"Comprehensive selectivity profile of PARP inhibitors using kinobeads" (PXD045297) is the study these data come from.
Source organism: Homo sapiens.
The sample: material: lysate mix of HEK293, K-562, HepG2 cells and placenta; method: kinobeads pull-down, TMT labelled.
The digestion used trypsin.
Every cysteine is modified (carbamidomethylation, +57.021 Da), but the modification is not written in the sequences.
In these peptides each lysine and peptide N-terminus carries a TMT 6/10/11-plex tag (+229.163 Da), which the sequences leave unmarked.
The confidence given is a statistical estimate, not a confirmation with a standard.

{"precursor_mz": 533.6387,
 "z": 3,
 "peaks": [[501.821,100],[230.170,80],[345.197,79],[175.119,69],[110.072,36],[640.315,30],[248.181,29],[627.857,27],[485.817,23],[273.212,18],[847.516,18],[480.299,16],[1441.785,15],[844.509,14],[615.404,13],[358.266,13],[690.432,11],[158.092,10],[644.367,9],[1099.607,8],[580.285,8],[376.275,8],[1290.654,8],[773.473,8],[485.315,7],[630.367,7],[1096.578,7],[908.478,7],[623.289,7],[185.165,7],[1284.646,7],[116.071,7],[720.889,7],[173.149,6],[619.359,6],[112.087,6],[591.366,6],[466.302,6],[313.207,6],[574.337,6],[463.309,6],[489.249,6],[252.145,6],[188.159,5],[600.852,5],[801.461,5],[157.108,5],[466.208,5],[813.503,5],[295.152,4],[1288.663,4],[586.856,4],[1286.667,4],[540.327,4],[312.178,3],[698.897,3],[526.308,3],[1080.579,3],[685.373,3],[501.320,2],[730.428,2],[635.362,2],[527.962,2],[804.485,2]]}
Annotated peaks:
- y1, 175.119
- y2, 312.178
- y6, 640.315
- y10^2, 627.857
- b1, 345.197
- b3, 489.249
- b5^2, 480.299
- b8^2, 600.852
- b9^2, 644.367
- y1-H2O, 157.108
- y1-NH3, 158.092
- y2-NH3, 295.152
- y6-NH3, 623.289
- b9-H2O^2, 635.362
- precursor-NH3^3, 527.962
- int(GSLK), 615.404
- immonium H, 110.072
- immonium R-NH3, 112.087
- cleaved tag, 230.170
Ranked matches:
#1 N(+0.98)GSLKPGSSHR 0.99
PTMs: deamidation on N1
Mass error: +0.0 ppm
Explained intensity: 48%
Bond coverage: 6 of 10
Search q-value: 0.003
Protein: Tyrosine-protein kinase BTK (BTK, Q06187)
Residues: 172-182
Organism: Homo sapiens
Neutral mass: 1597.894 Da
Order taken from the database: G2-S3, L4-K5, P6-S8